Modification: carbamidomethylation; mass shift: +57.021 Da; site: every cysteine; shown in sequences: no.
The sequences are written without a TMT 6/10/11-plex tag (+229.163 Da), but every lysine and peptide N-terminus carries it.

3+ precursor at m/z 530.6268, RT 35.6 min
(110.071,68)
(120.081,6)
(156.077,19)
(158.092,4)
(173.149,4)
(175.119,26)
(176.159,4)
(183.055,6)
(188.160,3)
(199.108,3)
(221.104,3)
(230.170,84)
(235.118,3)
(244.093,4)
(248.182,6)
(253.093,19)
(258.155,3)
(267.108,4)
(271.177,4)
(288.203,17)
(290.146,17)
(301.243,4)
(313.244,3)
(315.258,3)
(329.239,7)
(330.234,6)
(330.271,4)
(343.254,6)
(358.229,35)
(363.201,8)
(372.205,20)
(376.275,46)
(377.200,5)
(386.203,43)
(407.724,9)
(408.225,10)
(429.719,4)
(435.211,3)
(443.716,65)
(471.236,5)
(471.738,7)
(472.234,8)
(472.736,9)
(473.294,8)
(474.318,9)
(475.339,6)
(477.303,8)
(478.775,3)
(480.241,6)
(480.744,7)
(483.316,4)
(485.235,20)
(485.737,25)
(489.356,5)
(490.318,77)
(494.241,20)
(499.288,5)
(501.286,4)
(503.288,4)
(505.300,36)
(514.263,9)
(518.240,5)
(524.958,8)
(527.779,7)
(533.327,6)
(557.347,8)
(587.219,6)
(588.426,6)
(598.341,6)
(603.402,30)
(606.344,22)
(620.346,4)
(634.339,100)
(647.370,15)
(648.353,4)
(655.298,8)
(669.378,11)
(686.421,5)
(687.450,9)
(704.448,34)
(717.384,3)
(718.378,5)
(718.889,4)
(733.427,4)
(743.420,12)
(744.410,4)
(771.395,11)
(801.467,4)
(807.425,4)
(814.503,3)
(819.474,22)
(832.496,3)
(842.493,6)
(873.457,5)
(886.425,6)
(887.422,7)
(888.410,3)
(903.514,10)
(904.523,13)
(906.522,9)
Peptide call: QFEHDTLNK 0.99
Modified residues: only the fixed ones | Formula: C65[13C]8H114N16[15N]2O21 | Monoisotopic mass: 1588.8615 Da | Precursor error: -1.8 ppm | Share of listed intensity explained: 61% | Taxon: Mus musculus
Labelled peaks: 634.339 [b3], 230.170 [whole tag], 490.318 [y2], 110.071 [immonium H], 443.716 [b5²⁺], 376.275 [y1], 386.203 [b4²⁺], 505.300 [b2], 358.229 [b1], 704.448 [y4], 603.402 [y3], 819.474 [y5], 606.344 [a3], 494.241 [b6²⁺], 485.235 [b6-H2O²⁺], 253.093 [int(HD)], 771.395 [b4], 524.958 [precursor-NH3³⁺], 477.303 [a2], 473.294 [y2-NH3], 887.422 [b5 iso1], 330.234 [a1], 886.425 [b5], 120.081 [immonium F], 377.200 [b4-H2O²⁺], 801.467 [y5-H2O], 267.108 [int(EH)], 478.775 [y6²⁺]

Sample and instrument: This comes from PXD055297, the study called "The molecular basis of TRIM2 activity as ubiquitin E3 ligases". The study covers Homo sapiens and Mus musculus. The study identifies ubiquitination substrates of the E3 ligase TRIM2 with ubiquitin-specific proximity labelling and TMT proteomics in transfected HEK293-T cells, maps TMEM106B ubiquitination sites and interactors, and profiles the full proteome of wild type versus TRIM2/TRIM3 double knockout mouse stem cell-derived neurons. Conditions of this sample: method: TMT isobaric labelling, high pH reversed-phase fractionation, nanoLC-MS/MS DDA; fraction: fraction 10. The digesting enzyme was trypsin. Ion dissociation was performed by HCD.